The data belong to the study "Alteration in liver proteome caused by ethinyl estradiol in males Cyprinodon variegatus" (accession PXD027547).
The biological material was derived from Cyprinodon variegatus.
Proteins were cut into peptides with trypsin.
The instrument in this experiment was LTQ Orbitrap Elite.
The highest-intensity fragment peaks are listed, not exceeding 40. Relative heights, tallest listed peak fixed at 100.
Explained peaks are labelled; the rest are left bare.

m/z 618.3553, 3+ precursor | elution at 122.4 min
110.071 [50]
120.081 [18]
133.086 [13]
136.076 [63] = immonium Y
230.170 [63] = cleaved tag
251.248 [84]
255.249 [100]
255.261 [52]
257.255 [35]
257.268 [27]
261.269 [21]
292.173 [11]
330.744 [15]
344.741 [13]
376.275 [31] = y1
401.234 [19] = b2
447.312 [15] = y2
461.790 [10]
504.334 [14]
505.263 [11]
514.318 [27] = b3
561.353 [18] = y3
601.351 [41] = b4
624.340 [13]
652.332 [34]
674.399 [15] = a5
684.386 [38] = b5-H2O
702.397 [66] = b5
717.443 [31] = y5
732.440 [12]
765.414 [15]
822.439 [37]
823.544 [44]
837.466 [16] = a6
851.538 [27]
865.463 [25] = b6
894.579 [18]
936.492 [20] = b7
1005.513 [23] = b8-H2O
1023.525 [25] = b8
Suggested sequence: (tmt)-GNLSTYASIVGNAK(tmt) (99%)
Monoisotopic mass: 1852.0460 Da
Precursor mass error: -1.0 ppm
Intensity explained: 44%
Bonds covered: 11 of 13
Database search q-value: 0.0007
Termini: one end was not made by the enzyme